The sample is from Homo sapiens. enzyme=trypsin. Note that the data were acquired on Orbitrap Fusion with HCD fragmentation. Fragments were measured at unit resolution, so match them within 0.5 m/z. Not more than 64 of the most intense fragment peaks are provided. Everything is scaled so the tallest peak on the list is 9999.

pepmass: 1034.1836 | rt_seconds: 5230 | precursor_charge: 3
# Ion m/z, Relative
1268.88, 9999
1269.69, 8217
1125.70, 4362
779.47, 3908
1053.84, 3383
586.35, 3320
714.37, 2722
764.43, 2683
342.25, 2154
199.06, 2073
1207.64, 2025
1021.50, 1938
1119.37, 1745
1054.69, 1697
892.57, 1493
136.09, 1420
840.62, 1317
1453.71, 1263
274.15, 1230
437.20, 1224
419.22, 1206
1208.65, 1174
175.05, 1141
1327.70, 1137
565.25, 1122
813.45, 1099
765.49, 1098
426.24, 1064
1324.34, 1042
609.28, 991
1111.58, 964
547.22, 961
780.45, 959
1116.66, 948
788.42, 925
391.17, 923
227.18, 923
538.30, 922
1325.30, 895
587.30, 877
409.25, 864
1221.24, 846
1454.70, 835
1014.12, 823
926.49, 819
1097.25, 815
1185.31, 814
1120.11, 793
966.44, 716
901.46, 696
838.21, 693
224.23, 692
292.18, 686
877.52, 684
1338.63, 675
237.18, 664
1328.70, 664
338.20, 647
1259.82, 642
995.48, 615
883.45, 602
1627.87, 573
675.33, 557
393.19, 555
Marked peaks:
Y immonium 136.09
y1 175.05
b3 274.15
y4-NH3 409.25
b4-H2O 419.22
y4 426.24
b4 437.20
b5-H2O 547.22
b5 565.25
y8 764.43
y8 isotope 765.49
y9 877.52
y19²⁺ 926.49
b9 995.48
y22²⁺ 1053.84
y23²⁺ 1119.37
y26-H2O²⁺ 1259.82
y26²⁺ 1268.88
b27²⁺ 1338.63
Candidates, best first:
  GDTYQPAMMPSASHGPPTLGNLLPGAIPGPR (prob. 0.90)
Modifications: none; Calculated mass: 3099.5270 Da; Mass error: +0.6 ppm; Intensity explained: 34%; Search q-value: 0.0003; From protein: Isoform 2 of AP-4 complex accessory subunit Tepsin (TEPSIN, Q96N21-2); Protein positions: 61-91; Observed mass: 3099.529 Da; Order not shown by the fragments: G1-T3, P6-M8, P10-A12, S13-L22, P24-I27, P28-P30